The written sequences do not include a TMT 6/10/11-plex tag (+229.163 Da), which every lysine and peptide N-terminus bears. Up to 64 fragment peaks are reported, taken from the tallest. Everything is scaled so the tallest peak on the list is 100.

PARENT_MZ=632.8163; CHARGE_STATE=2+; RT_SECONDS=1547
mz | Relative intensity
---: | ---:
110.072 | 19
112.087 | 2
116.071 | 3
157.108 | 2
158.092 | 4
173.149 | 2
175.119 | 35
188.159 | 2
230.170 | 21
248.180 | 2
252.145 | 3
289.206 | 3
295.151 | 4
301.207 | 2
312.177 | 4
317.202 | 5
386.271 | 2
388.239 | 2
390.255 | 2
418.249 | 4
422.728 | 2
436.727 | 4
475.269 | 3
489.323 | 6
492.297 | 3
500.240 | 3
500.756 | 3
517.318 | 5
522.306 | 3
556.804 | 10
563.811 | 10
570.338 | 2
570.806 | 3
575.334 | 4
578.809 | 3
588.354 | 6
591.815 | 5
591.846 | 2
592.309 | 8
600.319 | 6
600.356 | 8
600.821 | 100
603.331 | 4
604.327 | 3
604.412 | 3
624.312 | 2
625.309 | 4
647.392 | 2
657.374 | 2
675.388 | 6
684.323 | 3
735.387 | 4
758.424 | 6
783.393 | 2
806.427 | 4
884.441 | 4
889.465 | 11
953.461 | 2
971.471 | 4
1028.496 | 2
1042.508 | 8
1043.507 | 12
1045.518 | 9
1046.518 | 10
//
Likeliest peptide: STVASMM[Oxidation]HR (confidence 80%) or STVASM[Oxidation]MHR (confidence 15%)
Ions assigned (top candidate): 600.821: precursor-CH4SO++, 175.119: y1, 230.170: cleaved tag, 110.072: H immonium, 889.465: b7-CH4SO, 489.323: a3, 588.354: b4, 675.388: b5, 517.318: b3, 317.202: b1, 295.151: y2-NH3, 312.177: y2, 418.249: b2, 806.427: b6, 158.092: y1-NH3, 884.441: y8-CH4SO, 289.206: a1, 684.323: y6-CH4SO, 112.087: R-NH3 immonium, 157.108: y1-H2O, 783.393: y7-CH4SO, 390.255: a2, 647.392: a5, 570.338: b4-H2O, 953.461: b7, 624.312: precursor-NH3++, 657.374: b5-H2O

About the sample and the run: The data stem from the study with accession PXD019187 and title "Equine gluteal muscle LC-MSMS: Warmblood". Taxon: Equus caballus. Sample conditions: strain: Warmblood; material: gluteus medius muscle; mixed groups: myofibrillar myopathy and control horses in one TMT10 set; extract: RIPA buffer protein extract, tryptic peptides. For digestion, trypsin was used. What were the spectra measured on? Q Exactive HF.